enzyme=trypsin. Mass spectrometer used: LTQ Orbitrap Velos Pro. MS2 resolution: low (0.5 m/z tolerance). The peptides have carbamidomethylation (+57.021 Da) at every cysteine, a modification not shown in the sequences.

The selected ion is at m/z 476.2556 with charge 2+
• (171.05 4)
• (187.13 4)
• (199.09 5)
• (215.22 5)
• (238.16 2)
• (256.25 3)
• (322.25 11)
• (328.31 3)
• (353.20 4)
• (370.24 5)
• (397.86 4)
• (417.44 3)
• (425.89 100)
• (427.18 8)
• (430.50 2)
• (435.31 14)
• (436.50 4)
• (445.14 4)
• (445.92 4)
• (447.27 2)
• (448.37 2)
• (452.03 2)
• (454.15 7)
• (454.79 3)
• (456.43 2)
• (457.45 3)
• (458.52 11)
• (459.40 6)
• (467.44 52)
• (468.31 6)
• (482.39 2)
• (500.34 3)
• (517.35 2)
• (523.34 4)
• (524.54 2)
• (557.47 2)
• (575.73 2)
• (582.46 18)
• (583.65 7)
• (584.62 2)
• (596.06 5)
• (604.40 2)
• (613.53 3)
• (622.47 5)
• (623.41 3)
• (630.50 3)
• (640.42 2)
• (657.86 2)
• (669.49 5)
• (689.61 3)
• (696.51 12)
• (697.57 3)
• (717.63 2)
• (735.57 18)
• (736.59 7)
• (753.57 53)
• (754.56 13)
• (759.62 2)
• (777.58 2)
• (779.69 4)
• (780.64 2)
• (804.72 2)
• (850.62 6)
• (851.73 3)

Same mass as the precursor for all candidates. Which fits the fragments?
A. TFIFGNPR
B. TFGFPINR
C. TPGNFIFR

Answer: C, TPGNFIFR. The b and y ions that match come to 3 for A, 3 for B and 13 for C.

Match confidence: very strong
What each peak is: y2 at 322.25; y3 at 435.31; y4 at 582.46; y5 at 696.51; y6 at 753.57; y7 at 850.62; y7^2 at 425.89; b3 at 256.25; b4 at 370.24; b5 at 517.35; b6 at 630.50; b7 at 777.58; y6-H2O at 735.57; b3-H2O at 238.16; b4-NH3 at 353.20; b5-NH3 at 500.34; p-H2O^2 at 467.44; y3 isotope at 436.50; y4 isotope at 583.65; y5 isotope at 697.57; y6-H2O isotope at 736.59; y6 isotope at 754.56; y7 isotope at 851.73